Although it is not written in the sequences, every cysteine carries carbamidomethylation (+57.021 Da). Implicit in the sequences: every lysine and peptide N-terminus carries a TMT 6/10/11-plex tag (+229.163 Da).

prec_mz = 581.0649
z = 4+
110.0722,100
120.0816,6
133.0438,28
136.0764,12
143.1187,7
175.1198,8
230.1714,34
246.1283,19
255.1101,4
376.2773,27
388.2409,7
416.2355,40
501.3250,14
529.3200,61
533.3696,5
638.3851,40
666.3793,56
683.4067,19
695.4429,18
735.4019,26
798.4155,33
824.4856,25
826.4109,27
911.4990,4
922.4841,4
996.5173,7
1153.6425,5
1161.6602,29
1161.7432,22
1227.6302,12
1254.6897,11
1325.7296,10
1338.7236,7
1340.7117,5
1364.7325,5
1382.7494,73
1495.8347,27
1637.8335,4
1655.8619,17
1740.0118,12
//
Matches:
- GELHCIGATTLDEYRK: confident
Calculated mass: 2320.2251 Da
Explained intensity: 70%
Cleavages seen: 10 of 15
Source protein: Chaperone protein ClpB (clpB1, Q0K9H5)
Protein's organism: Cupriavidus necator
Measured neutral mass: 2320.230 Da
Identified fragments: H immonium = 110.0722 | C(cam) immonium = 133.0438 | Y immonium = 136.0764 | cleaved tag = 230.1714 | y1 = 376.2773 | a2 = 388.2409 | b2 = 416.2355 | a3 = 501.3250 | b3 = 529.3200 | a4 = 638.3851 | b4 = 666.3793 | y3 = 695.4429 | a5 = 798.4155 | y4 = 824.4856 | b5 = 826.4109 | y5-NH3 = 922.4841 | b7 = 996.5173 | y7 = 1153.6425 | y8 = 1254.6897 | y9 = 1325.7296 | b11-H2O = 1364.7325 | y11 = 1495.8347 | y12 = 1655.8619

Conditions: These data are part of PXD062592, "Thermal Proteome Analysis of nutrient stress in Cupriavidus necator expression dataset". Sample organism: Cupriavidus necator H16. The sample: strain: H16; material: cells. Digestion of the proteins employed trypsin. Instrument used: Q Exactive. Fragment peaks have been charge-reduced to 1+ wherever their charge could be determined.